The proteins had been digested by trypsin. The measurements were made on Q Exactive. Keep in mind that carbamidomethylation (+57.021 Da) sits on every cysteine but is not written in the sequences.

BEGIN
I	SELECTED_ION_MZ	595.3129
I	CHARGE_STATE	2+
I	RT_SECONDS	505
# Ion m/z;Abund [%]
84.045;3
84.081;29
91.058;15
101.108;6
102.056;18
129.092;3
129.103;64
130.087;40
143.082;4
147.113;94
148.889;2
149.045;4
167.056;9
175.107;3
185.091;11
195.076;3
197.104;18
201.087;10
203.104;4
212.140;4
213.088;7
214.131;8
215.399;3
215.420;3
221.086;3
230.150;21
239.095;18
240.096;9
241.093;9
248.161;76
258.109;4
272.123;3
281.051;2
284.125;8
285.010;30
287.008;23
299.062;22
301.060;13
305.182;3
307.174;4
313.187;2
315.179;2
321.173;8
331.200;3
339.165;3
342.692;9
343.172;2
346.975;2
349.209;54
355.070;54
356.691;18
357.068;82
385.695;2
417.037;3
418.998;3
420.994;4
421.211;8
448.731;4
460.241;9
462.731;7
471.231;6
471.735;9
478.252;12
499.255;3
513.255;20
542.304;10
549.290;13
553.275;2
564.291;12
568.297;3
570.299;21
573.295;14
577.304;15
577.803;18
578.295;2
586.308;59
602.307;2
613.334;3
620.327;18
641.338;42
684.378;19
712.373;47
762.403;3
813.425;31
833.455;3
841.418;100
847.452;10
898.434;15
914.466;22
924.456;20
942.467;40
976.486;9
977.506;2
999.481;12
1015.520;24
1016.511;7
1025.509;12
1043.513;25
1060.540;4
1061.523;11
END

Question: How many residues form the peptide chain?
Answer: It has 12 residues.

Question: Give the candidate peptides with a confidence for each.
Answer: GREGAVAAETTK
Estimated probability: 99%

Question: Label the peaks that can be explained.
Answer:
imm E-H2O: 84.045
imm K-NH3: 84.081
imm K: 101.108
imm E: 102.056
y1-H2O+: 129.103
y1-NH3+: 130.087
AA internal: 143.082
y1+: 147.113
TT-CO internal: 175.107
TT-H2O internal: 185.091
b2-NH3+: 197.104
AE internal: 201.087
TT internal: 203.104
b2+: 214.131
y2-H2O+: 230.150
y2+: 248.161
EGA internal: 258.109
AAE internal: 272.123
AVAA internal: 313.187
a3+: 315.179
b7++: 321.173
y3-H2O+: 331.200
b3+: 343.172
y3+: 349.209
b8++: 356.691
b9++: 421.211
y4-H2O+: 460.241
b10-H2O++: 462.731
b5+: 471.231
b10++: 471.735
y4+: 478.252
b11-H2O++: 513.255
a6+: 542.304
y5+: 549.290
b6-NH3+: 553.275
b6+: 570.299
parent-H2O++: 586.308
y6+: 620.327
b7+: 641.338
a8+: 684.378
b8+: 712.373
a9+: 813.425
b9+: 841.418
y9+: 847.452
a10+: 914.466
b10-H2O+: 924.456
b10+: 942.467
a11+: 1015.520
b11-H2O+: 1025.509
b11+: 1043.513

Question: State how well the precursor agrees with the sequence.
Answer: Theory gives m/z 595.3122; the error is then +1.2 ppm.

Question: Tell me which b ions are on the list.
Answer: b2, b3, b5, b6, b7, b8, b9, b10 and b11.

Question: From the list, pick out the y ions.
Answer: y1, y2, y3, y4, y5, y6 and y9.

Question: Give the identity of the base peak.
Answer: m/z 841.418 is b9+: the first 9 residues (GREGAVAAE), charge 1+.